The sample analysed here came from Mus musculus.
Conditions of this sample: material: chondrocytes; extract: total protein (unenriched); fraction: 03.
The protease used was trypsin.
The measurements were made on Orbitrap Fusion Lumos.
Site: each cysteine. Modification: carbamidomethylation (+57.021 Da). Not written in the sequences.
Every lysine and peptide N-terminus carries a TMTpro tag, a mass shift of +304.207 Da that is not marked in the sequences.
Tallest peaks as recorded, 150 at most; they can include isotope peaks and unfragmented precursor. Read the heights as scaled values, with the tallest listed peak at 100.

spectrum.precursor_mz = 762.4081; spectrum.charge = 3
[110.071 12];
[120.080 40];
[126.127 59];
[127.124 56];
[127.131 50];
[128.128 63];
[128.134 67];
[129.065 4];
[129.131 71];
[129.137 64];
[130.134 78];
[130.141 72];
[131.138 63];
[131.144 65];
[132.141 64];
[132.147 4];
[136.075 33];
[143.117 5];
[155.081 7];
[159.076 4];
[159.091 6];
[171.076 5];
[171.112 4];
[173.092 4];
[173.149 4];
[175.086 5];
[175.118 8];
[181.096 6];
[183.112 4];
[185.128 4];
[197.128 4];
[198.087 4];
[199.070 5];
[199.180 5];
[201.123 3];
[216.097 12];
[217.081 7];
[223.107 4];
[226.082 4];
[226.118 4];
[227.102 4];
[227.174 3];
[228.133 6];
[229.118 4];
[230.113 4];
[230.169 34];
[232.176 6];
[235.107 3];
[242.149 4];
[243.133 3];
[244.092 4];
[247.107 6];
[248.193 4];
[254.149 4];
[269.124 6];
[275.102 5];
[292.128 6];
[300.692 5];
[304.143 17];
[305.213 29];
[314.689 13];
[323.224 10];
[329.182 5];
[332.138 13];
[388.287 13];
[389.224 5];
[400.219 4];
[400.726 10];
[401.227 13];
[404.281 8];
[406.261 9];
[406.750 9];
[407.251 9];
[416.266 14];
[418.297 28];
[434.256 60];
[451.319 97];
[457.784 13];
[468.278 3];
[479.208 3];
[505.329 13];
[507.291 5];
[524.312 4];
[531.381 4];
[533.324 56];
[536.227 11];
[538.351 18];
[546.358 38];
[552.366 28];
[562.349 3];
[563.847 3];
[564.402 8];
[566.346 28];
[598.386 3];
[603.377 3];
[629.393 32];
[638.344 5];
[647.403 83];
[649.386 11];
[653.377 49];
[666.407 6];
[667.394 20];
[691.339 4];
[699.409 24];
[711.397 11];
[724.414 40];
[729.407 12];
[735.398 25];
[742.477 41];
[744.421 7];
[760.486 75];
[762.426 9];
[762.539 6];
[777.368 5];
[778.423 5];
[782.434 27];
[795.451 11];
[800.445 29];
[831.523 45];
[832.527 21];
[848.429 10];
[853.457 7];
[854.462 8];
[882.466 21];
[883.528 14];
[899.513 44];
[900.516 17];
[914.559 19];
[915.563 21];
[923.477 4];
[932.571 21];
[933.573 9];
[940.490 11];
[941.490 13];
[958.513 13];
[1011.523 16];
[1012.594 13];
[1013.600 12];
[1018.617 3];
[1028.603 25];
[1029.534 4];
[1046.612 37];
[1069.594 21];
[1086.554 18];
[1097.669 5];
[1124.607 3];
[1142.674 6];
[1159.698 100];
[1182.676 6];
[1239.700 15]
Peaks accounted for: y1 = 451.319, y2 = 552.366, y3 = 667.394, y4 = 795.451, y5 = 958.513, b1 = 434.256, b2 = 533.324, b3 = 735.398, b4 = 882.466, b5 = 1029.534, b6 = 1086.554, y3-H2O = 649.386, y4-NH3 = 778.423, y4-H2O(2+) = 389.224, y5-NH3 = 941.490, b5-H2O = 1011.523, a1 = 406.261, a2 = 505.329, immonium F = 120.080, immonium Y = 136.075, immonium W = 159.091, tag ion = 305.213, reporter = 126.127, reporter = 127.124, reporter = 127.131, reporter = 128.128, reporter = 128.134, reporter = 129.131, reporter = 129.137, reporter = 130.134, reporter = 130.141, reporter = 131.138, reporter = 131.144, reporter = 132.141, reporter = 132.147
Plausible peptides: {"EVW(ox)FFGLQYQDTK": "90%"}
PTMs: oxidation on W3; Chemical formula: C96[13C]14H159N19[15N]4O29; Cleavages seen: 11 of 12; Taxon: Mus musculus